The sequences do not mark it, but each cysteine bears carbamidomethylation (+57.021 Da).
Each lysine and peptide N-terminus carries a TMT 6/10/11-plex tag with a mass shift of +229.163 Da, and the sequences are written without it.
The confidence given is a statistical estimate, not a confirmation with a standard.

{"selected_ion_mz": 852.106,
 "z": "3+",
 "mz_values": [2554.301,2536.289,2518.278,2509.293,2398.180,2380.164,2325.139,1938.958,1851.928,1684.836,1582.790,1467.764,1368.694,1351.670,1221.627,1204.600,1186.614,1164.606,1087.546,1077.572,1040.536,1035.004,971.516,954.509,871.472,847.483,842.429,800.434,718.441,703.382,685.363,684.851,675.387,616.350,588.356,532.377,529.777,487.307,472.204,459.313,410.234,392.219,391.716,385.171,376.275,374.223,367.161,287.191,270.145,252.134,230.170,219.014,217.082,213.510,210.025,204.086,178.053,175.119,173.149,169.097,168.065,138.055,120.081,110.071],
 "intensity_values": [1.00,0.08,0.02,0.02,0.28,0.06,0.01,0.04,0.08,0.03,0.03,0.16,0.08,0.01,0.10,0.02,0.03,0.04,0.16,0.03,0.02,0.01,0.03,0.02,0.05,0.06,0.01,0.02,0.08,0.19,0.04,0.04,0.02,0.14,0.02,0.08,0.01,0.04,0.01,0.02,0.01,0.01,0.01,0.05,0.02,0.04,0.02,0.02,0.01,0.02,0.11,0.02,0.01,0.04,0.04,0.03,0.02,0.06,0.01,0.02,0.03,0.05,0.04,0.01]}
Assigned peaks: 2554.30: precursor; 703.38: b5; 1467.76: y11; 1087.55: b9; 616.35: b4; 230.17: intact tag; 1221.63: y9; 532.38: y2; 1851.93: y15; 1368.69: y10; 718.44: y4; 847.48: y5; 175.12: y1; 385.17: internal ESPA; 871.47: b7; 487.31: b3; 1938.96: y16; 1164.61: y8; 374.22: b2; 120.08: immonium F; 684.85: y10^2; 1186.61: b10; 1582.79: y12; 1077.57: y7; 675.39: a5; 459.31: a3; 800.43: b6; 287.19: b1; 1204.60: y9-17; 954.51: b8-18; 252.13: internal PAT-18; 169.10: internal PA; 588.36: a4; 270.15: internal PAT; 842.43: y13^2; 1351.67: y10-17; 217.08: internal ES
Proposed peptide: GSLESPATDVFGSTEEGEKR [secure]
Elemental formula: C103[13C]8H178N26[15N]2O40
Calculated mass: 2553.2964 Da
Backbone bonds with an ion: 17 of 19
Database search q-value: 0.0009
Protein match: 26S proteasome non-ATPase regulatory subunit 12 (PSMD12, O00232)
Neutral mass: 2553.296 Da
Order not fixed by the main ion series: T14-E15, G17-E18

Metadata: Sample species: Homo sapiens. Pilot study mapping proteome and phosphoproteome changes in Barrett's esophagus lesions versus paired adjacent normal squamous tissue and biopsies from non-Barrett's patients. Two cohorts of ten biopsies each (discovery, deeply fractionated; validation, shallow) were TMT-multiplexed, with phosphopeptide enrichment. Sample conditions: material: esophageal biopsy; multiplexed: Barrett's esophagus, paired adjacent normal and non-Barrett's control biopsies. Cleaved with trypsin. The measurements were made on Q Exactive HF-X. Multiply charged fragments may be listed at their singly charged m/z, since the data were charge-deconvoluted.